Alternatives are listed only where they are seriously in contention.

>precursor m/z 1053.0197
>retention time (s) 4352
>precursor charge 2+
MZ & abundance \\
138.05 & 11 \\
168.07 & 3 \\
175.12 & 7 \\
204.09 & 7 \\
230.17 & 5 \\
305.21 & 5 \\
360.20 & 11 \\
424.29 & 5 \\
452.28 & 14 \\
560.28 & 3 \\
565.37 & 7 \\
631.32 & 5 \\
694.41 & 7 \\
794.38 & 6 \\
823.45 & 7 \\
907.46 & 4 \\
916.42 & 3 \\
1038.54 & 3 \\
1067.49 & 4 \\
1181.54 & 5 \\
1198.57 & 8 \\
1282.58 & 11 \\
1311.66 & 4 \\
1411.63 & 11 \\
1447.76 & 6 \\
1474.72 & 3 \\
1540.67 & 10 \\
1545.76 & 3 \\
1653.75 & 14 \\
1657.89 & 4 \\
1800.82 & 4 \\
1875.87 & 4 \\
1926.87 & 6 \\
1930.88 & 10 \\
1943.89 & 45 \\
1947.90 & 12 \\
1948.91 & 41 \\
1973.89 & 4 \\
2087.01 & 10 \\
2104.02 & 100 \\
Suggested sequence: (+304.21)-FLEETNC(+57.02)LYAAEGQR
Match probability: 99%
Alternative assignments: none in contention
Mods: a TMTpro tag on the N-terminus and carbamidomethylation on C7; Molecular formula: C85[13C]7H142N22[15N]2O30S; Calculated mass: 2104.0220 Da; Error: +1.4 ppm; Matched intensity: 37%; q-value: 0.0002; Source protein: Cullin-4A (Cul4a, B2RYJ3); Location: 235-249; Protein's organism: Rattus norvegicus; Precursor neutral mass: 2104.025 Da
What each peak is: 452.28 -> b(1), 1653.75 -> y(14), 1411.63 -> y(12), 360.20 -> y(3), 1282.58 -> y(11), 1540.67 -> y(13), 1198.57 -> b(7), 175.12 -> y(1), 694.41 -> b(3), 823.45 -> b(4), 565.37 -> b(2), 794.38 -> y(7), 1181.54 -> y(10), 424.29 -> a(1), 305.21 -> intact tag, 631.32 -> y(6), 1311.66 -> b(8), 1067.49 -> y(9), 907.46 -> y(8), 1038.54 -> b(6), 560.28 -> y(5), 1474.72 -> b(9), 1545.76 -> b(10)

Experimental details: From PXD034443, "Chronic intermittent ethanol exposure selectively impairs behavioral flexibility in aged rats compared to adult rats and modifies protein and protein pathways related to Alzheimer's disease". Sample species: Rattus norvegicus. Sample conditions: material: hippocampus; time: young adult (8 weeks old at start); tmt mix: ethanol gavage and water gavage rats; fraction: 21. Proteins were subjected to digestion with trypsin. Spectra were acquired on Q Exactive HF.